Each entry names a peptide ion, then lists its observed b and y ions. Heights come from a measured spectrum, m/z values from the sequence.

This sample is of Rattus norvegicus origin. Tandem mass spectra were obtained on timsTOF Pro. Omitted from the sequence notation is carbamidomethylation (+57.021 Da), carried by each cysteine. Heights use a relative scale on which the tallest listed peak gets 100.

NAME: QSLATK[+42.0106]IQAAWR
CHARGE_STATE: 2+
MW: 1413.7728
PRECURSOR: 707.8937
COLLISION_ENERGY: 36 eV
	329.182 | 18 <b3>
	361.198 | 37 <y2>
	400.219 | 33 <b4>
	432.235 | 31 <y3>
	501.267 | 30 <b5>
	503.272 | 27 <y4>
	631.331 | 53 <y5>
	671.372 | 23 <b6>
	744.415 | 100 <y6>
	784.456 | 36 <b7>
	914.521 | 20 <y7>
	983.552 | 20 <b9>
	1015.568 | 34 <y8>
	1086.605 | 38 <y9>
	1199.690 | 30 <y10>
	1286.722 | 28 <y11>
$$$$

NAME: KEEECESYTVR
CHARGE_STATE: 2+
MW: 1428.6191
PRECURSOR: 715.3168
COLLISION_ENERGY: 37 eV
	538.298 | 62 <y4>
	625.330 | 75 <y5>
	676.261 | 100 <b5>
	892.335 | 62 <b7>
	914.404 | 91 <y7>
	1043.446 | 32 <y8>
	1055.399 | 77 <b8>
	1172.489 | 68 <y9>
	1301.531 | 100 <y10>
$$$$

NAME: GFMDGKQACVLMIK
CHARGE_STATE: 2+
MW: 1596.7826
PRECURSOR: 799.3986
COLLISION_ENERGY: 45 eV
	391.237 | 61 <y3>
	451.165 | 35 <b4>
	504.321 | 48 <y4>
	508.186 | 100 <b5>
	603.390 | 29 <y5>
	636.281 | 6 <b6>
	763.420 | 41 <y6>
	764.340 | 28 <b7>
	834.458 | 51 <y7>
	835.377 | 23 <b8>
	962.516 | 41 <y8>
	995.407 | 43 <b9>
	1090.611 | 25 <y9>
	1094.476 | 33 <b10>
	1147.633 | 51 <y10>
	1207.560 | 44 <b11>
	1262.660 | 14 <y11>
	1338.600 | 26 <b12>
	1393.700 | 26 <y12>
$$$$

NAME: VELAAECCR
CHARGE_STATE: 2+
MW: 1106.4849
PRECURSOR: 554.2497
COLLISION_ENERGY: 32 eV
	342.202 | 59 <b3>
	413.239 | 36 <b4>
	484.277 | 100 <b5>
	495.180 | 43 <y3>
	695.260 | 64 <y5>
	766.297 | 35 <y6>
	879.381 | 39 <y7>
	1008.424 | 45 <y8>
$$$$

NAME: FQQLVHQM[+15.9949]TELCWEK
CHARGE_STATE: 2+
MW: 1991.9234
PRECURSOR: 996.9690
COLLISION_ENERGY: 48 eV
	404.193 | 100 <b3>
	462.235 | 68 <y3>
	517.277 | 67 <b4>
	735.349 | 32 <y5>
	753.404 | 57 <b6>
	864.392 | 75 <y6>
	881.463 | 68 <b7>
	965.440 | 68 <y7>
	1240.534 | 10 <y9>
	1258.589 | 79 <b10>
	1377.593 | 53 <y10>
	1476.661 | 24 <y11>
$$$$

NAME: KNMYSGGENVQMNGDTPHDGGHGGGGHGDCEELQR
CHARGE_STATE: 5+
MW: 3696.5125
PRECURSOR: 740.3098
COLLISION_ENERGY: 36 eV
	374.186 | 76 <b3>
	416.262 | 56 <y3>
	417.692 | 78 <y6(2+)>
	434.187 | 70 <b8(2+)>
	491.208 | 74 <b9(2+)>
	537.249 | 46 <b4>
	540.743 | 100 <b10(2+)>
	604.772 | 88 <b11(2+)>
	624.281 | 8 <b5>
	681.302 | 20 <b6>
	738.324 | 66 <b7>
	783.329 | 63 <y15(2+)>
	811.840 | 50 <y16(2+)>
	813.338 | 49 <b15(2+)>
	834.377 | 52 <y6>
	867.367 | 22 <b8>
	869.353 | 28 <y17(2+)>
	949.404 | 49 <y7>
	981.409 | 54 <b9>
	1080.478 | 24 <b10>
	1208.536 | 50 <b11>
$$$$